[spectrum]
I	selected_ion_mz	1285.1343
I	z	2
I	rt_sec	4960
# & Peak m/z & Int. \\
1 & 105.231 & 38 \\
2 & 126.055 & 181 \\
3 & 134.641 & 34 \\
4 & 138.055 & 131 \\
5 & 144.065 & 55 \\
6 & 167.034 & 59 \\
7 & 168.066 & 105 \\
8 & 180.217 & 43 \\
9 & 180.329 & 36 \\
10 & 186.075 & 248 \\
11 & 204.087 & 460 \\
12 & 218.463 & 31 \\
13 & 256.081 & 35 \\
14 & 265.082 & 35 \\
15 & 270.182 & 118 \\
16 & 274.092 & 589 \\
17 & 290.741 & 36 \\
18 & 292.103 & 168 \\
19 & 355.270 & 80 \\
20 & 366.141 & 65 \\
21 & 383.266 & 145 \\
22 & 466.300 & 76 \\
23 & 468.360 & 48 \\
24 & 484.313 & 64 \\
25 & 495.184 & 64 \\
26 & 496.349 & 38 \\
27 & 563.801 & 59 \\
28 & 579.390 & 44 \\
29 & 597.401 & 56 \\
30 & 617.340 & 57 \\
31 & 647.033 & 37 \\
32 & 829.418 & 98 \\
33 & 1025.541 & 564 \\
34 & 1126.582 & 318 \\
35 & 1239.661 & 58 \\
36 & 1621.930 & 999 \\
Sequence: LGVLITPVPDAQAATR plus O-linked sugar of composition HexNAc1Hex1NeuAc2 (+947.323 Da), site not determined
Conf.: probable, 90%
Other contenders: none
Precursor neutral mass: 2568.254 Da
Fragment matches: 138.06 = HexNAc fragment | 144.07 = HexNAc fragment | 168.07 = HexNAc-2H2O | 186.08 = HexNAc-H2O | 204.09 = HexNAc | 270.18 = b3 | 274.09 = NeuAc-H2O | 292.10 = NeuAc | 355.27 = a4 | 366.14 = HexHexNAc | 383.27 = b4 | 496.35 = b5 | 563.80 = y11 2+ | 579.39 = b6-H2O | 597.40 = b6 | 617.34 = y6 | 829.42 = y8 | 1025.54 = y10 | 1126.58 = y11 | 1239.66 = y12 | 1621.93 = Y0

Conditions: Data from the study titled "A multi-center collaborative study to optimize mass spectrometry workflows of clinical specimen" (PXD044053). Source organism: Homo sapiens. The sample was digested using trypsin. Precursors were fragmented using HCD.